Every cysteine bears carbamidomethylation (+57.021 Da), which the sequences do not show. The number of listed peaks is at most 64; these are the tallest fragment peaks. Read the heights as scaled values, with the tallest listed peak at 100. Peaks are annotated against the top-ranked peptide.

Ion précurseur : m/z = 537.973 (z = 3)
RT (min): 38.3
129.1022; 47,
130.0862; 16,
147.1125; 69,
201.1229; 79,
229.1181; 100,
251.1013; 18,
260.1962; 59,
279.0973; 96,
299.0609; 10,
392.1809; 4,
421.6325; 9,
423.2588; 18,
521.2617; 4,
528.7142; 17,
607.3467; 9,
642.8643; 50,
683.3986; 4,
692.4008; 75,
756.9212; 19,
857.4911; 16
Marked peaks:
* 147.1125 = y1 +K
* 607.3467 = y10++
* 642.8643 = y11++ +A
* 692.4008 = y12++ +V
* 756.9212 = y13++ +E
* 229.1181 = b2 +VE
* 129.1022 = y1-H2O
* 130.0862 = y1-NH3
* 683.3986 = y12-H2O++
* 201.1229 = a2
Hits:
1) VEVAVEKN[Deamidated]DRKPVK (75%)

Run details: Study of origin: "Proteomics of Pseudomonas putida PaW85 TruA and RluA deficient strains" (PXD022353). Organism(s): Pseudomonas putida KT2440. Sample details: strain: PaW85 (KT2440 isogenic); material: whole cells; genotype: truA deletion; medium: M9 glucose + casamino acids; time: mid-log phase. The digesting enzyme was trypsin. Note that the instrument was LTQ Orbitrap XL.